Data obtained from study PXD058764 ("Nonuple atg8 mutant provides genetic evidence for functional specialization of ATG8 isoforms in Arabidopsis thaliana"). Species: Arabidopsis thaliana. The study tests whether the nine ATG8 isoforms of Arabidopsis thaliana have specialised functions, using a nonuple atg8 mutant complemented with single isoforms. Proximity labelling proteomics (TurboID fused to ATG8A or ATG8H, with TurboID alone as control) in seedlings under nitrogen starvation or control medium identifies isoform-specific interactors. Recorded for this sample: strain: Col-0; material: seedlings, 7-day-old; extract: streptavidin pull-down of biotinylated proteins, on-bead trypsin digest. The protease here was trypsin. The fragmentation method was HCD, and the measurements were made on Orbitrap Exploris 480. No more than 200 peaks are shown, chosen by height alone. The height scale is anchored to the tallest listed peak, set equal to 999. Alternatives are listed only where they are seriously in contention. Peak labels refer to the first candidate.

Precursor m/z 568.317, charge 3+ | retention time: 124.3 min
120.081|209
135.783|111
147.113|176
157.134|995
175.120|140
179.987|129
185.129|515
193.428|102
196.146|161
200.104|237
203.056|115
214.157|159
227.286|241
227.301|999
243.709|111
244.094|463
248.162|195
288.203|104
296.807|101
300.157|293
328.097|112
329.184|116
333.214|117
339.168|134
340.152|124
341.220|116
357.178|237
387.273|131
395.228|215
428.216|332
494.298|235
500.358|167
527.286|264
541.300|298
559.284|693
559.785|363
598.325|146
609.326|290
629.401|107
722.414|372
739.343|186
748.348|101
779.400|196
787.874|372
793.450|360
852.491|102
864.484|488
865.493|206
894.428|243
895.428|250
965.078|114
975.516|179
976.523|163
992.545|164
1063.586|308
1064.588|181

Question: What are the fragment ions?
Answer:
mz,ion
147.113,y1
248.162,y2
395.228,y3
494.298,y4
609.326,y5
722.414,y6
793.450,y7
864.484,y8
992.545,y9
1063.586,y10
185.129,b2
300.157,b3
428.216,b5
541.300,b6
975.516,y9-NH3
157.134,a2
200.104,internal AQ
244.094,internal DAG
341.220,internal AGIV
357.178,internal LDAG
120.081,imm F
865.493,y8 isotope
976.523,y9-NH3 isotope
1064.588,y10 isotope

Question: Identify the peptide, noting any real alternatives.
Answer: ALDAGIVAQAALDVFTK, probability 0.99

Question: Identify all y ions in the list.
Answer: y1, y2, y3, y4, y5, y6, y7, y8, y9 and y10.